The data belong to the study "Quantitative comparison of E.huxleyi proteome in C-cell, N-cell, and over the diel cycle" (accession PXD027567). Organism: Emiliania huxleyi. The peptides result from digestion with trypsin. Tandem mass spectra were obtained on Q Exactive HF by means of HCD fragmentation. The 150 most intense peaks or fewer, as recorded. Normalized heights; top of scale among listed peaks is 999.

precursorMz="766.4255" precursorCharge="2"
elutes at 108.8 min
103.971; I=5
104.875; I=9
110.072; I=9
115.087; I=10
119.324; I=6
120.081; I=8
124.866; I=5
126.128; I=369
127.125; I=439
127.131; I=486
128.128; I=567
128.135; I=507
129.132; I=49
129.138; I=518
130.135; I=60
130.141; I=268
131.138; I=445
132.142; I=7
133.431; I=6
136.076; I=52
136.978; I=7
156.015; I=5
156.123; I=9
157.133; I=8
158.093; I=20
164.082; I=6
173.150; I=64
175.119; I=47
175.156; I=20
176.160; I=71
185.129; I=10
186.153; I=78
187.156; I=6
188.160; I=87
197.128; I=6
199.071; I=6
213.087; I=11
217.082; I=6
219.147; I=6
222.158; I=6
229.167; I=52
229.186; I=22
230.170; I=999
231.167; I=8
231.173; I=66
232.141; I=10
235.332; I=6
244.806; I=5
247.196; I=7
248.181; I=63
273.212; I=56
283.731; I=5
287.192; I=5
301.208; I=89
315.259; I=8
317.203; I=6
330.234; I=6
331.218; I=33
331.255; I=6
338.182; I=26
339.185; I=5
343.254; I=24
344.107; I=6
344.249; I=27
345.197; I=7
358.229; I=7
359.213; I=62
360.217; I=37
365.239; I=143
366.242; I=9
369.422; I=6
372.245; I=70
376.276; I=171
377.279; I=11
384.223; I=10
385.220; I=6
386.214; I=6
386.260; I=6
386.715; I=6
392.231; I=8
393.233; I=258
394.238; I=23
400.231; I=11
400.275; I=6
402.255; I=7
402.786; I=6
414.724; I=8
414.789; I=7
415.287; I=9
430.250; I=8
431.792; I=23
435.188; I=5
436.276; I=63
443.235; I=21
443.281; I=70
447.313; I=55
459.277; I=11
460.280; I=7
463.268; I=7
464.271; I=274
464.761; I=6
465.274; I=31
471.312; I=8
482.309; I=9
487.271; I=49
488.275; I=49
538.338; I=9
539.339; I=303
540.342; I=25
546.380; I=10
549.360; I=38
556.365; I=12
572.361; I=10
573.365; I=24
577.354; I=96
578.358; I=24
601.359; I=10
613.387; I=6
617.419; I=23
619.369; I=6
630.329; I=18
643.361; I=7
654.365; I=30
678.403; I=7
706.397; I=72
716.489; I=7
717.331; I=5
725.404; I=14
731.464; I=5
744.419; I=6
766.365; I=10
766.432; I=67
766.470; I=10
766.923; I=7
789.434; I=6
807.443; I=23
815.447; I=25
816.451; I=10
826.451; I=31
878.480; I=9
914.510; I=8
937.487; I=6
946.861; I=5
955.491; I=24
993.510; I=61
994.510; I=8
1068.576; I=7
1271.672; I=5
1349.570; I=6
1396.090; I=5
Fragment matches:
mz,ion
126.128,reporter ion
127.125,reporter ion
127.131,reporter ion
128.128,reporter ion
128.135,reporter ion
129.132,reporter ion
129.138,reporter ion
130.135,reporter ion
130.141,reporter ion
131.138,reporter ion
132.142,reporter ion+i
136.076,Imm-Y
157.133,int. AI-28
185.129,int. AI
230.170,intact tag
231.173,intact tag+i
365.239,a1
366.242,a1+i
376.276,y1
377.279,y1+i
393.233,b1
394.238,b1+i
436.276,a2
464.271,b2
465.274,b2+i
539.339,y2
540.342,y2+i
549.360,a3
577.354,b3
578.358,b3+i
654.365,y3
678.403,a4
706.397,b4
725.404,y4
789.434,b5-18
807.443,b5
826.451,y5
878.480,b6
937.487,y6-18
955.491,y6
993.510,b7
994.510,b7+i
1068.576,y7
Top hit: (tmt)-YAIETADYK(tmt) (99%)
Mods: a TMT 6/10/11-plex tag on the N-terminus and a TMT 6/10/11-plex tag on K9
Monoisotopic mass: 1530.8336 Da
Matched intensity: 77%
Bond coverage: 8 of 8
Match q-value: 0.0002
Protein: Uncharacterized protein (EMIHUDRAFT_447695, R1EIN3)
Taxon: Emiliania huxleyi
Precursor neutral mass: 1530.836 Da
Order taken from the database: none